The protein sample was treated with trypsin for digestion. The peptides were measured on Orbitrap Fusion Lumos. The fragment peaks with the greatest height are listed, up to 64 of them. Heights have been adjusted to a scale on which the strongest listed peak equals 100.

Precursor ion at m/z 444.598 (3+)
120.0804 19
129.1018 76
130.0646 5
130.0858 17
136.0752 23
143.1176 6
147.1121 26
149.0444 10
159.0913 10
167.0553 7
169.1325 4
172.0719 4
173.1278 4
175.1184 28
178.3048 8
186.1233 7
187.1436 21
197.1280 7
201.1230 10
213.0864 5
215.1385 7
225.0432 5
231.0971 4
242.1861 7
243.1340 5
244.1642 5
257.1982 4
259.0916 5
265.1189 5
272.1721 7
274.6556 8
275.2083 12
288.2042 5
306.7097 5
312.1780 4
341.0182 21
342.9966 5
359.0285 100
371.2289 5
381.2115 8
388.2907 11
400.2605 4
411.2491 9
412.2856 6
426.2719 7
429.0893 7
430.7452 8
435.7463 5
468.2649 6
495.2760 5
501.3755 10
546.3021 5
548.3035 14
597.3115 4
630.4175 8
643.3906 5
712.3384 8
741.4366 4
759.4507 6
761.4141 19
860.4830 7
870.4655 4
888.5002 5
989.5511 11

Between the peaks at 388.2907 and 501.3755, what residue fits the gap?
Subtraction gives 113.0848, which matches the residue mass of leucine or isoleucine (L/I) (113.0841).

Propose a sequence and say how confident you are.
KTITEEELLKK
Assignment confidence: near certain, 99%

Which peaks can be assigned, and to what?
[(129.1018, "y(1)-H2O"), (147.1121, "y(1)"), (130.0858, "y(1)-NH3"), (275.2083, "y(2)"), (989.5511, "y(8)"), (388.2907, "y(3)"), (501.3755, "y(4)"), (630.4175, "y(5)"), (426.2719, "b(4)-H2O"), (759.4507, "y(6)"), (435.7463, "y(7)-H2O++"), (495.2760, "y(8)++"), (888.5002, "y(7)"), (306.7097, "y(5)-H2O++"), (371.2289, "y(6)-H2O++"), (257.1982, "y(2)-H2O")]

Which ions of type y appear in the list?
y1, y2, y3, y4, y5, y6, y7 and y8.

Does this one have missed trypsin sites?
Yes: after K1 and K10 (2 in all).